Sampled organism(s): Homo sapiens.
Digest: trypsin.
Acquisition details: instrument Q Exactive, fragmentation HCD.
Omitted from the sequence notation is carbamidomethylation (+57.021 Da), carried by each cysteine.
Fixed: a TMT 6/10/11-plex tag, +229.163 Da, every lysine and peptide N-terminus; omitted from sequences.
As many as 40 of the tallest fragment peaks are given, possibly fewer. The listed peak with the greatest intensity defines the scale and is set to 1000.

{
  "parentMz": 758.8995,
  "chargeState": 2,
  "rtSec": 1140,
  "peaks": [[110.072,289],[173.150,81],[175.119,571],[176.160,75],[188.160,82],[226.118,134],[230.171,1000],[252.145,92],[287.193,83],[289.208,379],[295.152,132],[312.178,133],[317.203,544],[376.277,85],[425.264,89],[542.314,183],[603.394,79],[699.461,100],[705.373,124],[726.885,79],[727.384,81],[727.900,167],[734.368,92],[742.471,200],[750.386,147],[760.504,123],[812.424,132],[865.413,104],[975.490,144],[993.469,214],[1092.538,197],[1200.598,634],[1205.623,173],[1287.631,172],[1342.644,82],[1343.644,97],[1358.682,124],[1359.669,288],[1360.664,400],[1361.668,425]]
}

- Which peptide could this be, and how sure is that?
  SPQYCQVIHR 99%

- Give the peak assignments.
  110.072 → imm. H
175.119 → y1
226.118 → PQ internal
230.171 → whole tag
289.208 → a1
295.152 → y2-NH3
312.178 → y2
317.203 → b1
425.264 → y3
542.314 → b3
705.373 → b4
750.386 → precursor-NH3^2
812.424 → y6
865.413 → b5
975.490 → y7
993.469 → b6
1092.538 → b7
1200.598 → y9
1205.623 → b8

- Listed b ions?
  b1, b3, b4, b5, b6, b7 and b8.

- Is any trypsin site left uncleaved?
  There are none.

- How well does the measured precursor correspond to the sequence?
  That is an error of +1.7 ppm, since the calculated m/z is 758.8982.

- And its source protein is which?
  Methanethiol oxidase (SELENBP1, Q13228), residues 53 to 62.